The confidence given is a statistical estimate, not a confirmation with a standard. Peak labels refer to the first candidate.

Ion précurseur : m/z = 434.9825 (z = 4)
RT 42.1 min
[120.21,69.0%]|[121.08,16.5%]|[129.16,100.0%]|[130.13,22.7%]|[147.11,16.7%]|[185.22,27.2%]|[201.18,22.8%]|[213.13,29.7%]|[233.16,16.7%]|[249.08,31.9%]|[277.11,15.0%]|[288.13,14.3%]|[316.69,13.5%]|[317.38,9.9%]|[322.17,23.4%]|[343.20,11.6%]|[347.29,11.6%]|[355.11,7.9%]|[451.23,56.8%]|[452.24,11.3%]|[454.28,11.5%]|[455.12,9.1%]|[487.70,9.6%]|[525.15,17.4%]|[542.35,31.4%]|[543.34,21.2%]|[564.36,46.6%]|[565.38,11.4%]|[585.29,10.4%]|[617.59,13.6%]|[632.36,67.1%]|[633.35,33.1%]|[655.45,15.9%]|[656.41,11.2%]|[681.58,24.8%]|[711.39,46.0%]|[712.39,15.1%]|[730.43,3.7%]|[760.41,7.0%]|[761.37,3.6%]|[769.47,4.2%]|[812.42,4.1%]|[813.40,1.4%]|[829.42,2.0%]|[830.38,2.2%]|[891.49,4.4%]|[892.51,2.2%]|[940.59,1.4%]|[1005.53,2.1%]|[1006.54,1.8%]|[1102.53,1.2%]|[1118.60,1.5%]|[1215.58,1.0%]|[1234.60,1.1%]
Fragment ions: 147.11: y1 +K; 347.29: y3 +SL; 632.36: y6 +PGM; 316.69: y6(2+); 760.41: y7 +K; 891.49: y8 +M; 1005.53: y9 +N; 1118.60: y10 +L; 617.59: y11(2+) +D; 681.58: y12(2+) +K; 277.11: b2 +FE; 129.16: y1-H2O; 829.42: b7-NH3; 730.43: b13-H2O(2+); 249.08: a2; 120.21: imm(F); 633.35: y6 isotope; 761.37: y7 isotope; 892.51: y8 isotope
Putative IDs:
- FEVKDLNMKPGMSLK - very high
Monoisotopic mass: 1735.9001 Da | Precursor mass error: +0.5 ppm | From protein: Galectin-2 (Lgals2, Q9CQW5) | Position in protein: 5-19 | Precursor neutral mass: 1735.901 Da | Residues the ladder does not order: F1-E2, P10-M12, S13-L14

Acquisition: The sample under study is from Mus musculus. Experimental condition: strain: C57BL/6; material: jejunum enterocytes. Enzyme: trypsin. The fragmentation method was HCD. Fragment tolerance: 0.5 m/z.